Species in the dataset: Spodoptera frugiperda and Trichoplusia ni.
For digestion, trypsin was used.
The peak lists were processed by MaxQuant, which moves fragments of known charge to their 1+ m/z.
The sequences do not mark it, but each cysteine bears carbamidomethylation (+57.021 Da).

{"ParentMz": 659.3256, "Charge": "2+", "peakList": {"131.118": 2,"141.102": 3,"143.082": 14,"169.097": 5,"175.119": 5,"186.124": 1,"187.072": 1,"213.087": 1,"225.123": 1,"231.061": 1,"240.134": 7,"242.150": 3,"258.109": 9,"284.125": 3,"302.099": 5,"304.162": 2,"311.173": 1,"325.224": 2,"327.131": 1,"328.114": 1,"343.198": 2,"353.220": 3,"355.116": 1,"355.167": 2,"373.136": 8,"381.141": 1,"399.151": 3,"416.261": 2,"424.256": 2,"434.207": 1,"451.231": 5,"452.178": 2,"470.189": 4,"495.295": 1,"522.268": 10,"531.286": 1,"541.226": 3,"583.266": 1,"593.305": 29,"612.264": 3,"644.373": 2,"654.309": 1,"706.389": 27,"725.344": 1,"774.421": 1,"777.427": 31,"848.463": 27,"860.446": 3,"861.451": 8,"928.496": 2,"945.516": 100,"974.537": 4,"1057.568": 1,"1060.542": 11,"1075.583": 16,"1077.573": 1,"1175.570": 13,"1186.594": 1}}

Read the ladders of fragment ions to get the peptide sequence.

The precursor is at m/z 659.3256, its charge is 2+, and its neutral mass is 1316.637 Da.

y ions in order from the C-terminus, measured from water plus a proton (19.018):
y1 175.119: +156.101 = R
y2 304.162: +129.043 = E
y3 451.231: +147.069 = F
y4 522.268: +71.037 = A
y5 593.305: +71.037 = A
y6 706.389: +113.084 = L/I
y7 777.427: +71.038 = A
y8 848.463: +71.036 = A
y9 945.516: +97.053 = P
y10 1060.542: +115.026 = D
y11 1175.570: +115.028 = D
Last y -> MH+ (whole peptide): 142.07 = perhaps A + A

From a start of one proton (1.007), the b ions read from the N-terminal end:
b2 143.082: +142.075 = perhaps A + A
b3 258.109: +115.027 = D
b4 373.136: +115.027 = D
b5 470.189: +97.053 = P
b6 541.226: +71.037 = A
b7 612.264: +71.038 = A
b8 725.344: +113.080 = L/I

Result: <142.075>DDPAALAAFER, incomplete where a mass is shown. I and L are not distinguished.

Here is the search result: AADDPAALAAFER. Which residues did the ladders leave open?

- AA: calculated 142.074, observed 142.075
Whole peptide: calculated 1316.636 Da, measured 1316.637.

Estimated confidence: 0.99
Explained peaks: [(175.12, "y1 +R"), (304.16, "y2 +E"), (451.23, "y3 +F"), (522.27, "y4 +A"), (593.31, "y5 +A"), (706.39, "y6 +L"), (777.43, "y7 +A"), (848.46, "y8 +A"), (945.52, "y9 +P"), (1060.54, "y10 +D"), (1175.57, "y11 +D"), (143.08, "b2 +AA"), (258.11, "b3 +D"), (373.14, "b4 +D"), (470.19, "b5 +P"), (541.23, "b6 +A"), (612.26, "b7 +A"), (725.34, "b8 +L"), (434.21, "y3-NH3"), (928.50, "y9-NH3"), (452.18, "b5-H2O"), (141.10, "int(PA-CO)"), (169.10, "int(PA)"), (187.07, "int(AD)"), (213.09, "int(DP)"), (231.06, "int(DD)"), (240.13, "int(PAA)"), (284.13, "int(DPA)"), (302.10, "int(ADD)"), (328.11, "int(DDP)"), (353.22, "int(PAAL)"), (399.15, "int(ADDP)"), (424.26, "int(PAALA)"), (495.30, "int(PAALAA)")]